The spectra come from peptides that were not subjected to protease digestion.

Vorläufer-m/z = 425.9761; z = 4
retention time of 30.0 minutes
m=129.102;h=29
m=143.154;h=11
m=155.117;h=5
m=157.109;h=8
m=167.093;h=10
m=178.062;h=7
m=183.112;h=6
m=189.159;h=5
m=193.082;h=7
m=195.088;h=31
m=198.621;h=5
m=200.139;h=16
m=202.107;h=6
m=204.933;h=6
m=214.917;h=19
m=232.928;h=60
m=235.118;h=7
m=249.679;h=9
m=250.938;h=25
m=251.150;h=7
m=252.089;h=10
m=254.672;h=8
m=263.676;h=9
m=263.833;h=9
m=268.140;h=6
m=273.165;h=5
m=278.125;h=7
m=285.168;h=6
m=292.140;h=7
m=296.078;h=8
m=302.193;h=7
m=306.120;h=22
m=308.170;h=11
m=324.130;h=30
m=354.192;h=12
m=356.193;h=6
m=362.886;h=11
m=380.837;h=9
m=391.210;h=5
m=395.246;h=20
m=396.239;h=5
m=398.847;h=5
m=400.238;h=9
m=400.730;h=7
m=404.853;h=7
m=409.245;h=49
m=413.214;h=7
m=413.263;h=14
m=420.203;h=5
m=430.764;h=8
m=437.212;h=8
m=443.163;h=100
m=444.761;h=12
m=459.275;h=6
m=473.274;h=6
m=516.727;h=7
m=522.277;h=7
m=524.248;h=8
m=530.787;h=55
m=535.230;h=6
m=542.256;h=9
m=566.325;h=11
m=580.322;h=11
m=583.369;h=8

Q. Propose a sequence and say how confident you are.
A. RQKLGPHAGDVEGHLS - very high, 99%

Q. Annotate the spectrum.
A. 530.79 (b10 2+), 409.25 (b7 2+), 324.13 (int EGH), 306.12 (int EGH-H2O), 395.25 (b3-H2O), 413.26 (b3), 354.19 (b10 3+), 444.76 (b8 2+), 580.32 (b11 2+), 308.17 (int GHL), 542.26 (y5), 263.68 (b4 2+), 400.24 (b7-H2O 2+), 254.67 (b4-H2O 2+), 583.37 (b5), 524.25 (y5-H2O), 437.21 (int EGHL), 522.28 (b10-NH3 2+), 413.21 (y4), 292.14 (int GPH), 400.73 (b7-NH3 2+), 268.14 (b2-NH3), 473.27 (b9 2+), 285.17 (b2), 356.19 (y3), 396.24 (b3-NH3), 273.17 (b7 3+), 198.62 (b3-NH3 2+)

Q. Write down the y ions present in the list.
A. y3, y4 and y5.

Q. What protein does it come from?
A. Apolipoprotein A-IV (APOA4, P06727), residues 326 to 341.